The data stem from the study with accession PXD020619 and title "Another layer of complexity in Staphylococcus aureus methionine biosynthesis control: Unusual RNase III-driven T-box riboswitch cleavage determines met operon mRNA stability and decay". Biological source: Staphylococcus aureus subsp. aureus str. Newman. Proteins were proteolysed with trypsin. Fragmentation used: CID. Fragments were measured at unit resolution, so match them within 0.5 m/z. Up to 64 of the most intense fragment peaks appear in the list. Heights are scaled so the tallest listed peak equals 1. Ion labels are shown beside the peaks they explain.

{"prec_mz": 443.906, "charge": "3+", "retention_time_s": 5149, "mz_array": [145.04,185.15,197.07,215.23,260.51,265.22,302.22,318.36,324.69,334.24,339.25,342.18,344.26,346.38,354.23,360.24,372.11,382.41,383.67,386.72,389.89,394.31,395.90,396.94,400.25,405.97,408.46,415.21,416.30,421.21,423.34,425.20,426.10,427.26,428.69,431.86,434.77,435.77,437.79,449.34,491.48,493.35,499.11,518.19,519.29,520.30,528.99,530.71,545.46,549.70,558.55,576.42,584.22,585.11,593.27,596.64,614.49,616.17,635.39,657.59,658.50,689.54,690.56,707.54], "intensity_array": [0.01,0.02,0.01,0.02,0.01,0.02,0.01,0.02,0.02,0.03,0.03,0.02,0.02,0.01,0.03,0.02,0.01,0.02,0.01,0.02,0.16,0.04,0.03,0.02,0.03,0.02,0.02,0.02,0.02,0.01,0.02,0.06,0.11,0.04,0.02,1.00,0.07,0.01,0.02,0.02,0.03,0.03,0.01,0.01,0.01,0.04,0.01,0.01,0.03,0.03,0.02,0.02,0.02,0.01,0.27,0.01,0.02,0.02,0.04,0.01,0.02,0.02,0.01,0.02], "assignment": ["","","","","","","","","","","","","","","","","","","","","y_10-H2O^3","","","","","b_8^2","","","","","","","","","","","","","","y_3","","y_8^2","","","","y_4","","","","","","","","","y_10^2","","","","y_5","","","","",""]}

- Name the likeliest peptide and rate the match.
  GSSIK[+8.0142]DVDAFFK[+8.0142]
Reliability: very strong

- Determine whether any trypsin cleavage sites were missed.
  Zero.